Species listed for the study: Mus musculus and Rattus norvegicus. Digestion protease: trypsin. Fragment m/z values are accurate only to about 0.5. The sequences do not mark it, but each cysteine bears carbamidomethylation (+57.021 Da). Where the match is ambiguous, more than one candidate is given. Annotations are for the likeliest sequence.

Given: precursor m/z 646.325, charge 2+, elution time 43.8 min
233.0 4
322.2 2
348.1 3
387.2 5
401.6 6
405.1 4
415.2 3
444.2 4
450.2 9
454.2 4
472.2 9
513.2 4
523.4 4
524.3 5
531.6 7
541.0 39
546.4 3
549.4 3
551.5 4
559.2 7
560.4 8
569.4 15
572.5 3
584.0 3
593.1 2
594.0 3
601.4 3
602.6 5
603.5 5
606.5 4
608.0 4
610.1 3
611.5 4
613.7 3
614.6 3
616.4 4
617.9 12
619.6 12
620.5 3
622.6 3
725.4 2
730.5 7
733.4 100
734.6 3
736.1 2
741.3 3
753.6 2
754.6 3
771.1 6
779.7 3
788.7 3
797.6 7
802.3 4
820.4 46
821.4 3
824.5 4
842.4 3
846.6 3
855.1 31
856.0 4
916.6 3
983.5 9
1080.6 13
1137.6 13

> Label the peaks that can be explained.
322.2 = y2; 444.2 = a5; 450.2 = y3; 454.2 = b5-H2O; 472.2 = b5; 541.0 = y9++; 549.4 = y4; 559.2 = b6; 569.4 = y10++; 617.9 = y11++; 725.4 = b8-H2O; 733.4 = y6; 802.3 = y7-H2O; 820.4 = y7; 821.4 = y7 iso1; 824.5 = b9-H2O; 842.4 = b9; 983.5 = y8; 1080.6 = y9; 1137.6 = y10

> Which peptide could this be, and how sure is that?
GPGPYSPSVQFR - confident

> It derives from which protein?
Receptor-type tyrosine-protein phosphatase delta (Ptprd, Q64487, Mus musculus), residues 1001 to 1012; it is shared, with other genes numbering 1.

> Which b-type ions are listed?
b5, b6 and b9.